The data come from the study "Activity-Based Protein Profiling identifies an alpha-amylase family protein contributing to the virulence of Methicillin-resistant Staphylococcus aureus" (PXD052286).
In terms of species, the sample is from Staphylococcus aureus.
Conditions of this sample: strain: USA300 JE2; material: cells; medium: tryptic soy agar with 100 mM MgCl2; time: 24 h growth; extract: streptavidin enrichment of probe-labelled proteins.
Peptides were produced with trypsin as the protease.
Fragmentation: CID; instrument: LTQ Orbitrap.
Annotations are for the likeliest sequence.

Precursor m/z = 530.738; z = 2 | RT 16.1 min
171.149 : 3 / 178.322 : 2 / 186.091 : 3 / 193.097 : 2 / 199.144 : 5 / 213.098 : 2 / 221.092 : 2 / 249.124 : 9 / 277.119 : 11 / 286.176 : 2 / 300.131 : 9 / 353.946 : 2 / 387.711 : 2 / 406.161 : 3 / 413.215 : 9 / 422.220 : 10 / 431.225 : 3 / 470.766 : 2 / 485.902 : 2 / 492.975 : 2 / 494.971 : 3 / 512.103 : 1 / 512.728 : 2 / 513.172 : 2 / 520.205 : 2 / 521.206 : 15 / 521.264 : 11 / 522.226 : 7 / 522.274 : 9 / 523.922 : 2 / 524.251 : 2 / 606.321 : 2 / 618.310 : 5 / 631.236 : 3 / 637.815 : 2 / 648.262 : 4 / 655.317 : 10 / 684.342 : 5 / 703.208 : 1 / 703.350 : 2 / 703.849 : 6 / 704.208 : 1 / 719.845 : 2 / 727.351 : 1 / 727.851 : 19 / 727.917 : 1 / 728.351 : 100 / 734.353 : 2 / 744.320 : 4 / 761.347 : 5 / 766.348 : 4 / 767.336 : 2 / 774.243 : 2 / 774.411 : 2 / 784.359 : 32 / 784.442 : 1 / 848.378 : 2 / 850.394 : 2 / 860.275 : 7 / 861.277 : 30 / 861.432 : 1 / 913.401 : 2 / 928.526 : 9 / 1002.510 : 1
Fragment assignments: 784.36 (y7) | 277.12 (b2) | 655.32 (y6) | 249.12 (a2) | 300.13 (y3) | 413.22 (y4) | 522.23 (precursor-NH3^2+) | 761.35 (b6) | 648.26 (b5) | 744.32 (b6-NH3) | 766.35 (y7-H2O) | 406.16 (b3) | 631.24 (b5-NH3) | 913.40 (y8) | 524.25 (y5-NH3) | 848.38 (b7) | 520.21 (b4) | 213.10 (y2) | 767.34 (y7-NH3)
Candidate peptides: {"FEENQISGH": "99%"}
Modifications: none | Elemental formula: C45H65N13O17 | Monoisotopic mass: 1059.4621 Da | Intensity explained: 29% | Bond coverage: 7 of 8 | Precursor neutral mass: 1059.461 Da | Order not shown by the fragments: G8-H9